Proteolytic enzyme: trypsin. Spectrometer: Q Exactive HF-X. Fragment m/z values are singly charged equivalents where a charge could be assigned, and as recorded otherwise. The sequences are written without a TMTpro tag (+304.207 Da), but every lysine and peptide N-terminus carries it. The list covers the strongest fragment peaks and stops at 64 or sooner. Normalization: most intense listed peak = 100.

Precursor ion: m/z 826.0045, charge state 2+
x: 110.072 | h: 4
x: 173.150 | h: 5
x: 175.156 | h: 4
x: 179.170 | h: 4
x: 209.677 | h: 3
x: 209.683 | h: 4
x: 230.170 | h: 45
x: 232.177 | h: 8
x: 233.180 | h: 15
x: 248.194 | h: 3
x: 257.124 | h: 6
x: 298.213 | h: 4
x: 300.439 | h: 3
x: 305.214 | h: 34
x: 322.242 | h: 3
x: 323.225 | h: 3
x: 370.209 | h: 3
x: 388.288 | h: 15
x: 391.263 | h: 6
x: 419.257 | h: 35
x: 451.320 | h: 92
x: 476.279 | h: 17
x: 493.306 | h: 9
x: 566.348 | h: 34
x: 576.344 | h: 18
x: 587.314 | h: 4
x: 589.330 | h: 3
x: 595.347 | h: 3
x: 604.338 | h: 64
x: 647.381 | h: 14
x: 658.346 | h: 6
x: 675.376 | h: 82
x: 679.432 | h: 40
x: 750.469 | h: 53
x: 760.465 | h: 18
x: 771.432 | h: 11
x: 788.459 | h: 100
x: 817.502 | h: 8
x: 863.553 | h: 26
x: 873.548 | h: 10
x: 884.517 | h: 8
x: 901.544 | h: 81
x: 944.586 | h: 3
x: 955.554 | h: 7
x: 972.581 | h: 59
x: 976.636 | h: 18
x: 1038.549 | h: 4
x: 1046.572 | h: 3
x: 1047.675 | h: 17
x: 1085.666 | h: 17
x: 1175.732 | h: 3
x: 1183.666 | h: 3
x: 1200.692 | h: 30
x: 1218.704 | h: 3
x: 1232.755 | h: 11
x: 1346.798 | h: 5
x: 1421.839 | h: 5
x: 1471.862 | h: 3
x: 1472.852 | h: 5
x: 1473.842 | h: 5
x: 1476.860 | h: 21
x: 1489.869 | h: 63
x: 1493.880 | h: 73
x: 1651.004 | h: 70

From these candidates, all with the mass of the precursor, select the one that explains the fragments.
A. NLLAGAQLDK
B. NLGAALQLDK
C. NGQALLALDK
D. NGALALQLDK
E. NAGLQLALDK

The peptide is NGQALLALDK (C).

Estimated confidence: 0.99
Ion assignments:
  257.124 GQA internal
  298.213 ALL internal
  305.214 intact tag
  370.209 GQAL internal
  391.263 a(1)
  419.257 b(1)
  451.320 y(1)
  476.279 b(2)
  566.348 y(2)
  576.344 a(3)
  587.314 b(3)-NH3
  604.338 b(3)
  647.381 a(4)
  658.346 b(4)-NH3
  675.376 b(4)
  679.432 y(3)
  750.469 y(4)
  760.465 a(5)
  771.432 b(5)-NH3
  788.459 b(5)
  863.553 y(5)
  873.548 a(6)
  884.517 b(6)-NH3
  901.544 b(6)
  944.586 a(7)
  955.554 b(7)-NH3
  972.581 b(7)
  976.636 y(6)
  1047.675 y(7)
  1085.666 b(8)
  1175.732 y(8)
  1183.666 b(9)-NH3
  1200.692 b(9)
  1232.755 y(9)
  1651.004 precursor